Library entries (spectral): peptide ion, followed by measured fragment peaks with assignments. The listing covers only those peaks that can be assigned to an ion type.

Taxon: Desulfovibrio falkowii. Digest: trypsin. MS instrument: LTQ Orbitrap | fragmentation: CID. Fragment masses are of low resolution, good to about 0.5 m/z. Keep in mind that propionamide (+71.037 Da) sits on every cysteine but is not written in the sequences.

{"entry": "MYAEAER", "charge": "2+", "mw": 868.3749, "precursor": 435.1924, "mz_values": [575.2, 425.9, 576.2, 304.2, 504.4, 366.1, 495.1, 738.5], "intensity_values": [1.00, 0.56, 0.20, 0.17, 0.16, 0.15, 0.12, 0.08], "ann": ["y5+", "parent-H2O++", "y5+ isotope", "y2+", "y4+", "b3+", "b4+", "y6+"]}
Assignment confidence: 99%